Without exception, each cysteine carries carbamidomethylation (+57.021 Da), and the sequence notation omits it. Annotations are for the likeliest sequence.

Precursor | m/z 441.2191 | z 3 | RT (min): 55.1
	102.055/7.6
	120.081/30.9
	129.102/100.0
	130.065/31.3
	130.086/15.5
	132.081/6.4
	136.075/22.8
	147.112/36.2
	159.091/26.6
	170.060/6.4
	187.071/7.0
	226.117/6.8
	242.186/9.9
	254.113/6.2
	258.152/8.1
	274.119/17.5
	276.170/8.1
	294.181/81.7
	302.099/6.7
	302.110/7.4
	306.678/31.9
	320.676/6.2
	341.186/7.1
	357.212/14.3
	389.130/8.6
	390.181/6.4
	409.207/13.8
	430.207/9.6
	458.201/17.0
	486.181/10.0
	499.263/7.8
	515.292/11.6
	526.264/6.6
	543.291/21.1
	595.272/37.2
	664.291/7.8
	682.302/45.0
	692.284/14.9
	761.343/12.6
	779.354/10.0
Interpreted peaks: 147.112 -> y1 +K, 294.181 -> y2 +F, 409.207 -> y3 +D, 595.272 -> y5 +GE, 682.302 -> y6 +S, 779.354 -> y7 +P, 390.181 -> y7(2+), 242.186 -> b2 +LK, 357.212 -> b3 +D, 543.291 -> b4 +W, 320.676 -> b5(2+) +P, 129.102 -> y1-18, 130.086 -> y1-17, 276.170 -> y2-18, 664.291 -> y6-18, 761.343 -> y7-18, 526.264 -> b4-17, 515.292 -> a4, 187.071 -> internal GE, 274.119 -> internal DW-28, 302.099 -> internal GED, 302.110 -> internal DW, 389.130 -> internal SGED, 430.207 -> internal KDW, 486.181 -> internal PSGED, 102.055 -> imm E, 120.081 -> imm F, 159.091 -> imm W
Call: LKDWPSGEDFK (99%)
Modified residues: none
Chemical formula: C61H88N14O19
Backbone bonds with an ion: 8 of 10
Protein's organism: Homo sapiens
Precursor neutral mass: 1320.635 Da

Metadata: This sample is of Homo sapiens origin. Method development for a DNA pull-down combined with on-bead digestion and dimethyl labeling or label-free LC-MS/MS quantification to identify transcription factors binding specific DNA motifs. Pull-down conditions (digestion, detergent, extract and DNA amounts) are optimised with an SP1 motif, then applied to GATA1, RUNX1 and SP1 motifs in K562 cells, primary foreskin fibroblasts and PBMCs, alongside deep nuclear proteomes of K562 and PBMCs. Proteins were subjected to digestion with trypsin. Spectra were acquired by HCD fragmentation.